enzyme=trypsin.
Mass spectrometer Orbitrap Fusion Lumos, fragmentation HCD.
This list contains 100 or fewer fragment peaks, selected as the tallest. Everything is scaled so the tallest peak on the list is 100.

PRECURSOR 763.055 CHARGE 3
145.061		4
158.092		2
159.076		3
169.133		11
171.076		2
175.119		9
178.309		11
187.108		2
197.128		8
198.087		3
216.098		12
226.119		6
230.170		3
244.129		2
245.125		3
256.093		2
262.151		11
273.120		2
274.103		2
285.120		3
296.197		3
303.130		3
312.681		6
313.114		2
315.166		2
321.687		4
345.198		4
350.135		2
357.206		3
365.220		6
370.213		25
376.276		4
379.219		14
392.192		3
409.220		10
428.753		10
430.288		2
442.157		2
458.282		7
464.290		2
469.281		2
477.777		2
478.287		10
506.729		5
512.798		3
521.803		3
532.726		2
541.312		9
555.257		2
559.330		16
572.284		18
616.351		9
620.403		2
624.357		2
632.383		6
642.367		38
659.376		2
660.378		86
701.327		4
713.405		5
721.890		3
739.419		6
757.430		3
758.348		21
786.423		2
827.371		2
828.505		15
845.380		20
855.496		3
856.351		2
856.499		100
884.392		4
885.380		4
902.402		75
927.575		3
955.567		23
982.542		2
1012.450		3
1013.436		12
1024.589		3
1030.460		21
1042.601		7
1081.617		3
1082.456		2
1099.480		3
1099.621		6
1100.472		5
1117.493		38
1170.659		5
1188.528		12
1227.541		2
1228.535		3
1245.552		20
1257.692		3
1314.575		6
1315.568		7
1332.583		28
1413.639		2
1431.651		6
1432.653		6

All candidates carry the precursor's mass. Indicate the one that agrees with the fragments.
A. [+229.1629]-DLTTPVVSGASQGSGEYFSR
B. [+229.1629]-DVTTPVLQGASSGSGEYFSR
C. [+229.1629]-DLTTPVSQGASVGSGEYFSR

A

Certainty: 99%
Assigned peaks:
| m/z | ion |
|---|---|
| 145.061 | int(SG) |
| 158.092 | y1-NH3 |
| 159.076 | int(AS) |
| 169.133 | int(PV-CO) |
| 175.119 | y1 |
| 187.108 | int(VS) |
| 197.128 | int(PV) |
| 198.087 | int(SQ-H2O) |
| 216.098 | int(SQ) |
| 226.119 | int(VSG-H2O) |
| 230.170 | whole tag |
| 244.129 | int(VSG) |
| 245.125 | y2-NH3 |
| 256.093 | int(SGE-H2O) |
| 262.151 | y2 |
| 273.120 | int(SQG) |
| 274.103 | int(SGE) |
| 296.197 | int(PVV) |
| 303.130 | int(SGAS) |
| 315.166 | int(VSGA) |
| 345.198 | b1 |
| 350.135 | int(GEY) |
| 392.192 | y3-NH3 |
| 409.220 | y3 |
| 430.288 | a2 |
| 458.282 | b2 |
| 506.729 | y9-H2O^2 |
| 555.257 | y4-NH3 |
| 559.330 | b3 |
| 572.284 | y4 |
| 632.383 | a4 |
| 642.367 | b4-H2O |
| 660.378 | b4 |
| 701.327 | y5 |
| 739.419 | b5-H2O |
| 757.430 | b5 |
| 758.348 | y6 |
| 827.371 | y7-H2O |
| 828.505 | a6 |
| 845.380 | y7 |
| 856.499 | b6 |
| 884.392 | y8-H2O |
| 885.380 | y8-NH3 |
| 902.402 | y8 |
| 927.575 | a7 |
| 955.567 | b7 |
| 1012.450 | y9-H2O |
| 1013.436 | y9-NH3 |
| 1024.589 | b8-H2O |
| 1030.460 | y9 |
| 1042.601 | b8 |
| 1081.617 | b9-H2O |
| 1099.480 | y10-H2O |
| 1099.621 | b9 |
| 1100.472 | y10-NH3 |
| 1117.493 | y10 |
| 1170.659 | b10 |
| 1188.528 | y11 |
| 1227.541 | y12-H2O |
| 1228.535 | y12-NH3 |
| 1245.552 | y12 |
| 1257.692 | b11 |
| 1314.575 | y13-H2O |
| 1315.568 | y13-NH3 |
| 1332.583 | y13 |
| 1413.639 | y14-H2O |
| 1431.651 | y14 |
| 1432.653 | y14 isotope |